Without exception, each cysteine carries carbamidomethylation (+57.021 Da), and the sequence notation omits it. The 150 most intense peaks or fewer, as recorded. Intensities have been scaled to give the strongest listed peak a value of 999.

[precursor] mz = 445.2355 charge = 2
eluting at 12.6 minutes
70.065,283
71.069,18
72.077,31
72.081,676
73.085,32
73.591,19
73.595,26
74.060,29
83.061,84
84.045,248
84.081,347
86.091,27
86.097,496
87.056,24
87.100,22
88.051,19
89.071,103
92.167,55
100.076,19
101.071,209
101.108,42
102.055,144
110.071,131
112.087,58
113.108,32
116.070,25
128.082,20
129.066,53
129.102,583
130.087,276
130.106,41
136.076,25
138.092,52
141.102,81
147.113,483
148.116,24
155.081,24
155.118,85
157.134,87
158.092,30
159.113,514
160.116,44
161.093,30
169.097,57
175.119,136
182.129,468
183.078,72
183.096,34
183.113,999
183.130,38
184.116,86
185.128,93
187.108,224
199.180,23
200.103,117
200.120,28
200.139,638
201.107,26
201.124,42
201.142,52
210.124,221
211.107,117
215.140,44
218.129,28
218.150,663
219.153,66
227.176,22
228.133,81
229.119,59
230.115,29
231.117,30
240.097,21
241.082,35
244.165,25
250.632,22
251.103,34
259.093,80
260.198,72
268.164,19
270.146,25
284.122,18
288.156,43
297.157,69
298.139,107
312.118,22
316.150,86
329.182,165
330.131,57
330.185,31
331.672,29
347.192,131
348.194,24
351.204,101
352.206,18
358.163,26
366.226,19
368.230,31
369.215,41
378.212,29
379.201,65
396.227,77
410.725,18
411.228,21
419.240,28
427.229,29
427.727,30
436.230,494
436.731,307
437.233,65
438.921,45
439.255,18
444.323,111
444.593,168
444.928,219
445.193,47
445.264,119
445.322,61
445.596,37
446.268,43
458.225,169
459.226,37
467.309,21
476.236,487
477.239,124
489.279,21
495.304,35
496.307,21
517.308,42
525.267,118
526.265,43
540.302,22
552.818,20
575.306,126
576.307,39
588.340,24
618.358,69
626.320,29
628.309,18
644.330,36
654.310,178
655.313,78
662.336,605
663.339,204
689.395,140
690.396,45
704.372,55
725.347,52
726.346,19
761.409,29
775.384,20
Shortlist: {"QVSVEEAK": 0.99}
Modified residues: none | Chemical formula: C37H64N10O15 | Theoretical neutral mass: 888.4553 Da | Precursor mass error: +1.3 ppm | Matched intensity: 61% | Backbone bonds with an ion: 7 of 7 | Taxon: Mus musculus
Ions assigned: 72.08 V immonium | 218.15 y2 | 200.14 a2 | 662.34 y6 | 129.10 y1-H2O | 159.11 VS-CO internal | 436.23 p-H2O++ | 476.24 y4 | 147.11 y1 | 84.08 K-NH3 immonium | 436.73 p-H2O++ M+1 | 130.09 y1-NH3 | 84.05 E-H2O immonium | 187.11 VS internal | 210.12 b2-H2O | 101.07 a1 | 663.34 y6 M+1 | 654.31 b6-H2O | 458.23 y4-H2O | 329.18 y3-H2O | 102.06 E immonium | 347.19 y3 | 575.31 y5 | 477.24 y4 M+1 | 525.27 b5-H2O | 211.11 b2-NH3 | 298.14 b3-NH3 | 316.15 SVE internal | 228.13 b2 | 259.09 EE internal | 655.31 b6-H2O M+1 | 396.23 b4-H2O | 297.16 b3-H2O | 219.15 y2 M+1 | 437.23 p-H2O++ M+2 | 229.12 VE internal | 330.13 EEA internal | 169.10 VS-H2O internal | 725.35 b7-H2O | 201.14 a2 M+1 | 445.19 SVEE internal | 160.12 VS-CO internal M+1 | 288.16 y5++ | 201.12 y2-NH3 | 101.11 K immonium | 130.11 y1-H2O M+1 | 576.31 y5 M+1 | 459.23 y4-H2O M+1 | 644.33 y6-H2O | 241.08 EE-H2O internal | 73.09 V immonium M+1 | 330.19 y3-H2O M+1 | 331.67 y6++ | 761.41 y7 | 358.16 VEE internal | 348.19 y3 M+1 | 148.12 y1 M+1 | 312.12 EEA-H2O internal | 726.35 b7-H2O M+1

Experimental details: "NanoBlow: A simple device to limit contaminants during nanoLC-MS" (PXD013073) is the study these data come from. The biological material was derived from Mus musculus. Experimental condition: material: brain tryptic digest; dose: 500 ng peptide injected. Protease for the digest: trypsin. Instrument: Q Exactive (fragmentation by HCD).